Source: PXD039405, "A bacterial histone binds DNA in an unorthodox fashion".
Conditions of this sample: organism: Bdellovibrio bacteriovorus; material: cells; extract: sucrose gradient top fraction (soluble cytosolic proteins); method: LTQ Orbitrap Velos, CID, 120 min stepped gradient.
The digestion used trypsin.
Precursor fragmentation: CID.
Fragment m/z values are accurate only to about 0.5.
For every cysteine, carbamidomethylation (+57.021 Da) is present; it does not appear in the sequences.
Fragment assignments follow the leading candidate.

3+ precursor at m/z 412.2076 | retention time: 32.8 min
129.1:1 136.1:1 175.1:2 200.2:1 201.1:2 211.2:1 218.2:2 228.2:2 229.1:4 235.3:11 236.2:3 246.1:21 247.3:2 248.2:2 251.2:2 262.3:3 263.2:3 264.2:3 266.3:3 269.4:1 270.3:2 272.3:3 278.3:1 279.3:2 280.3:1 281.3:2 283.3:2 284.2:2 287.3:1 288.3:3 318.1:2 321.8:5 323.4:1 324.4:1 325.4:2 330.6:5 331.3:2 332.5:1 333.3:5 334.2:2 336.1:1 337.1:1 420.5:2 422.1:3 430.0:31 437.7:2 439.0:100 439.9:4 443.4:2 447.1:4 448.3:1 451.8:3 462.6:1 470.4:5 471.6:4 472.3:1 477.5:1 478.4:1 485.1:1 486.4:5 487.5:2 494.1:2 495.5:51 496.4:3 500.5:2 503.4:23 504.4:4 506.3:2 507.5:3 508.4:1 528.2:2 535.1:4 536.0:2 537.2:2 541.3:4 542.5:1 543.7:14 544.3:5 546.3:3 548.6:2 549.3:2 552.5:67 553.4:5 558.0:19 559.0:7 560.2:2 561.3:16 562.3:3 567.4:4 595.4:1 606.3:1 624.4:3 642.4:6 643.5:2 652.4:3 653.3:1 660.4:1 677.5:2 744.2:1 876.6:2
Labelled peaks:
  175.1 y1 +R
  262.3 y2 +S
  333.3 y3 +A
  470.4 y4 +H
  541.3 y5 +A
  642.4 y6 +T
  321.8 y6(2+)
  439.0 y8(2+) +PH
  495.5 y9(2+) +L
  552.5 y10(2+) +N
  246.1 b2 +MN
  451.8 b8(2+)
  430.0 y8-H2O(2+)
  543.7 y10-H2O(2+)
  228.2 b2-H2O
  542.5 y5+i
  643.5 y6+i
Candidates, best first:
1. MNLPHTAHASR - 0.99
Elemental formula: C51H83N19O15S
Mass error: -2.2 ppm
Intensity explained: 56%
Taxon: Bdellovibrio bacteriovorus
Residues whose order the peaks leave open: P4-H5